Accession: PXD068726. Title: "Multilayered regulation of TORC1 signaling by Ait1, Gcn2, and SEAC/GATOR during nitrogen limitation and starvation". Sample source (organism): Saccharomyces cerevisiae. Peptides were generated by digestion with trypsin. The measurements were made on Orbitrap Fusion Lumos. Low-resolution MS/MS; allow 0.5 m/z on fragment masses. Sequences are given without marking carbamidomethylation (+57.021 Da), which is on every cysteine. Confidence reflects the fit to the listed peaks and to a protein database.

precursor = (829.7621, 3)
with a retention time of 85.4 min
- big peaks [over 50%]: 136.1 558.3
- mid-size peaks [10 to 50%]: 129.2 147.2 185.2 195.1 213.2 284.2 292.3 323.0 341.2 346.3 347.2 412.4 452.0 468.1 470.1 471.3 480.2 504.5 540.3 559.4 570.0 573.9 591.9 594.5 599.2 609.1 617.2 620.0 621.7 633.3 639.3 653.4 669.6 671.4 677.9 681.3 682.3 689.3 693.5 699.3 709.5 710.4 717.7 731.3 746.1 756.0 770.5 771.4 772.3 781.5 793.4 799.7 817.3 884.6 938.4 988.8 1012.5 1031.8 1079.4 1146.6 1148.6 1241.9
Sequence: QTQLQQNNYQNDELVIPDAKK, probable, 90%
Molecular formula: C106H171N31O38
Monoisotopic mass: 2486.2401 Da
Share of listed intensity explained: 34%
Neutral mass: 2486.264 Da
Order not shown by the fragments: Q1-Q5, Q6-N11, E13-L14, P17-D18, A19-K20
Fragment assignments: 129.2 = y1-H2O | 136.1 = imm Y | 147.2 = y1 | 346.3 = y3 | 540.3 = y5-H2O | 558.3 = y5 | 559.4 = y5 isotope | 599.2 = b5 | 653.4 = y6-H2O | 671.4 = y6 | 681.3 = b11^2+ | 699.3 = a6 | 770.5 = y7 | 938.4 = b8-NH3 | 1012.5 = y9